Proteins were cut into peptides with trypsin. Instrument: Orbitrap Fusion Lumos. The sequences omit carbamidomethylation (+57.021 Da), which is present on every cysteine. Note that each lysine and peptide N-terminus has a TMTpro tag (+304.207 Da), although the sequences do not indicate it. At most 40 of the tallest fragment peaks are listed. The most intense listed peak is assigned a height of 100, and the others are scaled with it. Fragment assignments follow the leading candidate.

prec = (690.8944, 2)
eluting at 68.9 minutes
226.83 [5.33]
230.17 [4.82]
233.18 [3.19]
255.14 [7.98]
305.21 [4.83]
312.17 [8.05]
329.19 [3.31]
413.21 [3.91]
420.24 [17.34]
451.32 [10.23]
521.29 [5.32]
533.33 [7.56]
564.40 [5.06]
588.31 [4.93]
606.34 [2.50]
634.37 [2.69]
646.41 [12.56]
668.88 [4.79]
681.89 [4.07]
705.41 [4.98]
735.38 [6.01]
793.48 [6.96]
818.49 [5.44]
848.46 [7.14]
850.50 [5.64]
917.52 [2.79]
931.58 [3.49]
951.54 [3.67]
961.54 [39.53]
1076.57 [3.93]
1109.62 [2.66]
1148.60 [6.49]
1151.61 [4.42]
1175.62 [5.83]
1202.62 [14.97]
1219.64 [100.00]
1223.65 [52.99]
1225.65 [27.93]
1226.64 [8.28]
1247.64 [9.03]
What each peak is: 329.19: y3 +GPR; 588.31: y6 +GTT; 735.38: y7 +F; 848.46: y8 +L; 961.54: y9 +I; 420.24: b1 +D; 533.33: b2 +I; 646.41: b3 +L; 793.48: b4 +F; 850.50: b5 +G; 951.54: b6 +T; 1109.62: b8 +TG; 255.14: y2-NH3; 312.17: y3-NH3; 413.21: y4-NH3; 681.89: precursor-H2O^2+; 305.21: intact tag
Putative peptide: DILFGTTGPR (confidence 99%)
Modified residues: only the fixed ones | Explained intensity: 33% | Bonds covered: 8 of 9 | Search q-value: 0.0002